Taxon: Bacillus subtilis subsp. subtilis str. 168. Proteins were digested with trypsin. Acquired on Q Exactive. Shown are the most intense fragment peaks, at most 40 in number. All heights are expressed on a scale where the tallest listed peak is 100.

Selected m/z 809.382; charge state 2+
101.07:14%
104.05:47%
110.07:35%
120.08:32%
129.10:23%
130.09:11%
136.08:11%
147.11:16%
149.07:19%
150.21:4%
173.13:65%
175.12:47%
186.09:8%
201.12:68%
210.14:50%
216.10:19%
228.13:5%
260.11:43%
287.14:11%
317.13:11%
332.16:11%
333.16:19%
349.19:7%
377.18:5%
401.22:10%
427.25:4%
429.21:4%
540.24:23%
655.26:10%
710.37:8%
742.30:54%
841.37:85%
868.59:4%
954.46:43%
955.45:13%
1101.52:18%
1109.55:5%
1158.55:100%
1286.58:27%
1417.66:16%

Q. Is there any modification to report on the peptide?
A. No modifications to list.

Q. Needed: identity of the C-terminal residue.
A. Arginine, R.

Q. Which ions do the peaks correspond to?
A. y1 +R at 175.12 | y3 +SD at 377.18 | y4 +Y at 540.24 | y5 +D at 655.26 | y6 +S at 742.30 | y7 +V at 841.37 | y8 +I at 954.46 | y9 +F at 1101.52 | y10 +G at 1158.55 | y11 +Q at 1286.58 | y12 +M at 1417.66 | b2 +SL at 201.12 | b3 +M at 332.16 | a2 at 173.13 | int QG at 186.09 | int MQ at 260.11 | int MQG at 317.13 | int QGF at 333.16 | Imm-Q at 101.07 | Imm-M at 104.05 | Imm-F at 120.08 | Imm-Y at 136.08

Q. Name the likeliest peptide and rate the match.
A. SLMQGFIVSDYSDR (prob. 99%)

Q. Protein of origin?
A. Putative NADP-dependent oxidoreductase YfmJ (yfmJ, O34812), residues 272 to 285.

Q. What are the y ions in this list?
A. y1, y3, y4, y5, y6, y7, y8, y9, y10, y11 and y12.